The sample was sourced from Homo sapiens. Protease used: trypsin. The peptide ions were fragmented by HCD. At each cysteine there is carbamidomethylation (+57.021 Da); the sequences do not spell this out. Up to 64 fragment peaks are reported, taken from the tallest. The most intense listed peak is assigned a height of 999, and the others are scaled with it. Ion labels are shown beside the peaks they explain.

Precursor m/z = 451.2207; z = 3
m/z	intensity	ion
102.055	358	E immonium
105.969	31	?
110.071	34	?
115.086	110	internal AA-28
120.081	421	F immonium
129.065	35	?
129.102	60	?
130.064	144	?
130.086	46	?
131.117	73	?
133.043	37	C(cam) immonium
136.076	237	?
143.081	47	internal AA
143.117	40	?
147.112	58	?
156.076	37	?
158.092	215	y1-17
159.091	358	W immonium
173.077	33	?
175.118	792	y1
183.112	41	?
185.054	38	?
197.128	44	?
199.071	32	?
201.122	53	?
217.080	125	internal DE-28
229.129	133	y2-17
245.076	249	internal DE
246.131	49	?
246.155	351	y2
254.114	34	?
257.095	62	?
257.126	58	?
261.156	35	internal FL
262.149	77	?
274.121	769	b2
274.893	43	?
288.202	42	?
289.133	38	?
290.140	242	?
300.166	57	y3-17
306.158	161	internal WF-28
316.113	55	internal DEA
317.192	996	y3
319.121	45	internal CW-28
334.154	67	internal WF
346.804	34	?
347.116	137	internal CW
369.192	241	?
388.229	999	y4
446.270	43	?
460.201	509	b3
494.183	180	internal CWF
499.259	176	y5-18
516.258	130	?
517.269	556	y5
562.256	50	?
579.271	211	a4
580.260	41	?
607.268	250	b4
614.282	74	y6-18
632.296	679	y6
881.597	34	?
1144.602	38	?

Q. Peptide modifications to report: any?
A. No, nothing to report.

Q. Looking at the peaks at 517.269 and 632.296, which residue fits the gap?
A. A difference of 115.027 is observed; it matches aspartate (D), residue mass 115.027.

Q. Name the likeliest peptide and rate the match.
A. LCWFLDEAAAR
ID confidence: confident